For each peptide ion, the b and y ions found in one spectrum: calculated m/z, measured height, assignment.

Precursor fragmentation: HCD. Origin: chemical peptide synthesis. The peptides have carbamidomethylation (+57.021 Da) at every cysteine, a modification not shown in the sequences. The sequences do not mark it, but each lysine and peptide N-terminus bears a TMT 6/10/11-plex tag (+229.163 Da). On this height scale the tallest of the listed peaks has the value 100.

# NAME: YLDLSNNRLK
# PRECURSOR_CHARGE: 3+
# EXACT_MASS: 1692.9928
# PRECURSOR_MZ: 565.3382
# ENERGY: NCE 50
621.345 [100] [b3]
376.276 [51] [y1]
393.234 [47] [b1]
489.360 [27] [y2]
506.318 [20] [b2]
734.429 [10] [b4]
603.327 [5] [b8++]
821.461 [5] [b5]
537.335 [4] [y7++]
1049.547 [3] [b7]
935.504 [2] [b6]
960.579 [2] [y6]
1073.663 [2] [y7]
1188.690 [2] [y8]
380.256 [1] [y4++]
480.793 [1] [y6++]
873.547 [1] [y5]

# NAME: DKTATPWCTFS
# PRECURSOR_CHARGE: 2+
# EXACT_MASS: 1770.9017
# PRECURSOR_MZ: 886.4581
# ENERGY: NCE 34
488.297 [100] [b5++]
629.863 [47] [b7++]
975.588 [42] [b5]
345.197 [37] [b1]
709.879 [37] [b8++]
874.540 [28] [b4]
253.118 [16] [y2]
536.824 [15] [b6++]
760.403 [15] [b9++]
803.503 [14] [b3]
702.455 [9] [b2]
797.329 [8] [y6]
1258.720 [6] [b7]
514.197 [5] [y4]
833.937 [4] [b10++]
354.166 [3] [y3]
1418.750 [2] [b8]
1072.640 [1] [b6]
1427.719 [1] [y10]

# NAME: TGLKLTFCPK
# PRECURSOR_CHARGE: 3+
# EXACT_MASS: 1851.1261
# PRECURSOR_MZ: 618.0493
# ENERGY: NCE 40
473.328 [100] [y2]
676.412 [31] [y7++]
633.359 [27] [y3]
429.794 [26] [b4++]
376.276 [24] [y1]
536.860 [24] [b6++]
881.475 [23] [y5]
780.428 [21] [y4]
486.336 [18] [b5++]
690.410 [17] [b8++]
501.323 [14] [b3]
994.559 [14] [y6]
331.218 [13] [b1]
388.239 [11] [b2]
761.465 [11] [y9++]
610.394 [10] [b7++]
858.581 [8] [b4]
1072.713 [6] [b6]
971.665 [5] [b5]
1351.817 [5] [y7]
1219.781 [4] [b7]
732.954 [3] [y8++]
1379.812 [3] [b8]
237.168 [2] [y2++]
738.936 [1] [b9++]

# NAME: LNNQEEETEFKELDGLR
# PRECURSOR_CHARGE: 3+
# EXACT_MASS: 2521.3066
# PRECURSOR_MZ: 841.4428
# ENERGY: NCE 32
345.224 [100] [y3]
1089.552 [87] [b14++]
1090.537 [35] [y16++]
175.119 [25] [y1]
1174.605 [22] [b16++]
718.901 [15] [y10++]
975.496 [15] [b12++]
343.254 [14] [b1]
603.856 [14] [y8++]
828.441 [12] [b5]
573.336 [10] [y5]
847.944 [10] [y12++]
783.422 [9] [y11++]
910.975 [9] [b11++]
957.484 [9] [b6]
1086.526 [9] [b7]
699.399 [8] [b4]
1118.063 [8] [b15++]
457.297 [7] [b2]
571.340 [6] [b3]
976.494 [6] [y14++]
1032.038 [6] [b13++]
702.378 [5] [y6]
1033.516 [5] [y15++]
1316.617 [5] [b9]
460.251 [4] [y4]
668.377 [4] [y9++]
912.465 [4] [y13++]
1206.704 [3] [y8]
288.203 [2] [y2]
530.322 [2] [y7++]
1059.636 [2] [y7]
1187.574 [2] [b8]
1335.747 [2] [y9]
1436.795 [2] [y10]
1463.685 [2] [b10]

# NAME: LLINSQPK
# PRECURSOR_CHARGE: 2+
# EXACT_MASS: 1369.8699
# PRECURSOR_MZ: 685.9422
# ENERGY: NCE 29
473.328 [100] [y2]
898.556 [53] [b6]
802.462 [52] [y5]
456.338 [51] [b2]
569.422 [48] [b3]
915.546 [42] [y6]
343.254 [41] [b1]
1028.630 [32] [y7]
683.465 [26] [b4]
688.419 [22] [y4]
770.497 [13] [b5]
601.387 [10] [y3]
376.276 [6] [y1]

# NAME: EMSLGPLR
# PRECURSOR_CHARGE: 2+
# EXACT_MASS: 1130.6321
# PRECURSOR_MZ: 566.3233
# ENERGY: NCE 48
577.285 [100] [b3]
175.119 [83] [y1]
359.213 [78] [b1]
490.253 [54] [b2]
747.391 [37] [b5]
690.369 [23] [b4]
442.277 [11] [y4]
773.434 [10] [y7]
385.256 [7] [y3]
555.361 [5] [y5]
642.393 [5] [y6]
288.203 [2] [y2]

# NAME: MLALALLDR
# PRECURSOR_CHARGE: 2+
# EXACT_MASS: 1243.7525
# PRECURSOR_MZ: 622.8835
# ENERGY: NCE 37
175.119 [100] [y1]
729.453 [74] [b5]
658.416 [42] [b4]
842.537 [39] [b6]
361.211 [37] [b1]
545.332 [37] [b3]
884.556 [34] [y8]
1070.648 [26] [b8]
474.295 [24] [b2]
771.472 [24] [y7]
587.351 [11] [y5]
700.435 [11] [y6]
955.621 [8] [b7]
290.146 [5] [y2]
403.230 [5] [y3]
516.314 [5] [y4]

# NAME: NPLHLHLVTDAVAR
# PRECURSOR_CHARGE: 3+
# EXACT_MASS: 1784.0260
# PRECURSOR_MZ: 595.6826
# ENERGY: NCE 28
471.280 [100] [b6++]
731.405 [88] [y7]
844.489 [72] [y8]
491.277 [70] [y9++]
527.822 [61] [b7++]
804.493 [52] [b5]
346.208 [49] [b4++]
691.409 [45] [b4]
632.336 [44] [y6]
554.350 [33] [b3]
577.356 [33] [b8++]
981.548 [30] [y9]
402.750 [27] [b5++]
547.819 [24] [y10++]
685.393 [24] [b10++]
416.262 [23] [y4]
175.119 [15] [y1]
721.417 [13] [y13++]
720.912 [11] [b11++]
531.289 [10] [y5]
344.213 [9] [b1]
770.446 [9] [b12++]
616.349 [6] [y11++]
805.964 [5] [b13++]
1094.632 [5] [y10]
345.224 [4] [y3]
246.156 [2] [y2]

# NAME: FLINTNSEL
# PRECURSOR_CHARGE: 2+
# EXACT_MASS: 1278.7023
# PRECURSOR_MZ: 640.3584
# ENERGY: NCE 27
603.407 [100] [b3]
717.450 [89] [b4]
932.540 [58] [b6]
818.497 [52] [b5]
1019.572 [39] [b7]
490.323 [36] [b2]
261.145 [15] [y2]
132.102 [14] [y1]
348.177 [14] [y3]
1148.615 [13] [b8]
377.239 [7] [b1]
462.219 [3] [y4]
677.310 [3] [y6]
563.267 [2] [y5]

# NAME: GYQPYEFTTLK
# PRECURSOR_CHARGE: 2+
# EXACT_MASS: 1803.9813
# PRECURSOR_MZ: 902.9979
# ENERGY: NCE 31
578.314 [100] [b3]
1227.682 [85] [y8]
376.276 [39] [y1]
450.255 [33] [b2]
967.472 [23] [b6]
691.455 [17] [y4]
590.407 [16] [y3]
489.360 [15] [y2]
1114.541 [13] [b7]
287.192 [10] [b1]
1429.720 [10] [b10]
1215.588 [9] [b8]
1316.636 [9] [b9]
1355.741 [9] [y9]
1130.630 [6] [y7]
1518.804 [3] [y10]
614.345 [2] [y8++]
675.366 [2] [b4]

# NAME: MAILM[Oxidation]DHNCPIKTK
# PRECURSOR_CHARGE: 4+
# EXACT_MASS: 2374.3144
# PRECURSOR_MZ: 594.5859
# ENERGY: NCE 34
522.863 [100] [y5++]
659.899 [83] [y7++]
602.878 [80] [y6++]
485.955 [30] [y8+++]
586.294 [23] [b8++]
545.332 [20] [b3]
658.416 [17] [b4]
376.276 [13] [y1]
432.248 [13] [b2]
417.794 [10] [y3++]
477.323 [10] [y2]
529.272 [10] [b7++]
666.309 [10] [b9++]
728.429 [10] [y8++]
785.942 [10] [y9++]
920.478 [10] [b6]
474.336 [7] [y4++]
524.297 [7] [y9+++]
361.211 [3] [b1]
672.378 [3] [y13+++]
805.451 [3] [b5]

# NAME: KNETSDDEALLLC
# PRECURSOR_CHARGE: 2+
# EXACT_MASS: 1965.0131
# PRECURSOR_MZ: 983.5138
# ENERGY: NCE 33
724.867 [100] [b9++]
781.409 [75] [b10++]
689.349 [38] [b8++]
624.827 [24] [b7++]
179.048 [21] [y1]
837.951 [19] [b11++]
292.133 [16] [y2]
567.314 [12] [b6++]
1448.727 [3] [b9]
405.217 [2] [y3]
518.301 [2] [y4]
587.428 [2] [b1]
894.493 [2] [b12++]
1248.647 [2] [b7]
1377.690 [2] [b8]
1561.811 [2] [b10]
830.514 [1] [b3]
1133.620 [1] [b6]

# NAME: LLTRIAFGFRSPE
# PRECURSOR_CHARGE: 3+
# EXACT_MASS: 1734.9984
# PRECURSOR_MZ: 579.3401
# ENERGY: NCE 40
245.113 [100] [y2]
343.254 [49] [b1]
456.338 [49] [b2]
551.353 [47] [b8++]
692.336 [47] [y6]
839.405 [43] [y7]
357.247 [39] [b4++]
910.442 [38] [y8]
624.887 [30] [b9++]
557.386 [22] [b3]
1023.526 [22] [y9]
332.145 [16] [y3]
522.842 [10] [b7++]
449.308 [9] [b6++]
635.315 [8] [y5]
148.060 [6] [y1]
488.246 [6] [y4]
640.841 [6] [y11++]
413.789 [5] [b5++]
590.317 [5] [y10++]

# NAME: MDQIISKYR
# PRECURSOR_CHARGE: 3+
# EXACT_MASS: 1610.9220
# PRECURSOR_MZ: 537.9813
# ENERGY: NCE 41
604.296 [100] [b3]
476.238 [89] [b2]
175.119 [55] [y1]
717.380 [37] [b4]
568.853 [30] [y7++]
626.367 [20] [y8++]
782.472 [20] [y4]
361.211 [19] [b1]
895.556 [18] [y5]
637.881 [10] [b7++]
830.464 [10] [b5]
917.496 [9] [b6]
338.182 [8] [y2]
391.740 [6] [y4++]
504.824 [6] [y6++]
1008.640 [6] [y6]
1251.726 [6] [y8]
448.282 [5] [y5++]